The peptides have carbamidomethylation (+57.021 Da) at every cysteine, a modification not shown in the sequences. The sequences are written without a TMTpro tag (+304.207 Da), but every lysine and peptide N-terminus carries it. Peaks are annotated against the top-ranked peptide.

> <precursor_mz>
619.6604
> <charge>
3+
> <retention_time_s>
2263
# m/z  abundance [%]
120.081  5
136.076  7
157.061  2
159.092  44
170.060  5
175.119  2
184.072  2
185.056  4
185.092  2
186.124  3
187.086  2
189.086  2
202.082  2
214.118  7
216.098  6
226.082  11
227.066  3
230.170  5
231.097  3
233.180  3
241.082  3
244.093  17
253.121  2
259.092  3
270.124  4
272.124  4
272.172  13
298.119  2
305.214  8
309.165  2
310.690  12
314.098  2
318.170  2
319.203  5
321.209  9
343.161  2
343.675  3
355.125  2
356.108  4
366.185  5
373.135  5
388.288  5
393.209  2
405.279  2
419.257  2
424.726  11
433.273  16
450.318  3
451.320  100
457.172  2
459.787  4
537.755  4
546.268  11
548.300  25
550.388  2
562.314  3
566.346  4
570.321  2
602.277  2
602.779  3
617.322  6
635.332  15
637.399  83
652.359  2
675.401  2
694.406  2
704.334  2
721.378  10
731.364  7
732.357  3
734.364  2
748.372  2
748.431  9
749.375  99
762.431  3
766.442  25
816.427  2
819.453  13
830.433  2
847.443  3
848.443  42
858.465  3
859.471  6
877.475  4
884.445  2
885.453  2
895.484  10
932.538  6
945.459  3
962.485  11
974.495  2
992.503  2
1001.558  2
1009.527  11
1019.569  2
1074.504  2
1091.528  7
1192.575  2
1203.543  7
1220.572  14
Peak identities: 451.320 [y1] | 637.399 [y2] | 319.203 [y2++] | 766.442 [y3] | 895.484 [y4] | 1009.527 [y5] | 433.273 [b1] | 548.300 [b2] | 635.332 [b3] | 749.375 [b4] | 848.443 [b5] | 962.485 [b6] | 1091.528 [b7] | 1220.572 [b8] | 310.690 [y2-NH3++] | 748.431 [y3-H2O] | 877.475 [y4-H2O] | 992.503 [y5-NH3] | 704.334 [y9-NH3++] | 617.322 [b3-H2O] | 731.364 [b4-H2O] | 830.433 [b5-H2O] | 945.459 [b6-NH3] | 1074.504 [b7-NH3] | 1203.543 [b8-NH3] | 405.279 [a1] | 721.378 [a4] | 1192.575 [a8] | 184.072 [SN-H2O internal] | 186.124 [NV-CO internal] | 202.082 [SN internal] | 214.118 [NV internal] | 216.098 [NE-CO internal] | 226.082 [NE-H2O internal] | 231.097 [EE-CO internal] | 241.082 [EE-H2O internal] | 244.093 [NE internal] | 259.092 [EE internal] | 343.161 [VNE internal] | 355.125 [NEE-H2O internal] | 373.135 [NEE internal] | 159.092 [Imm-W] | 305.214 [intact tag]
First choice: QDSNVNEEWK (confident)
Elemental formula: C68[13C]14H127N17[15N]4O27
Explained intensity: 75%
Backbone bonds with an ion: 9 of 9
Protein: Phosphoinositide 3-kinase regulatory subunit 4 (Pik3r4, Q8VD65)
Protein positions: 851-860
Taxon: Mus musculus
Precursor neutral mass: 1855.959 Da

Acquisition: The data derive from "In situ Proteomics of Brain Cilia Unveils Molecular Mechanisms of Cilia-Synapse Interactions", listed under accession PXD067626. The sample is from Mus musculus. Sample conditions: extract: streptavidin-enriched biotinylated proteins; fraction: fraction 3. For digestion, trypsin was used. Fragmentation = HCD.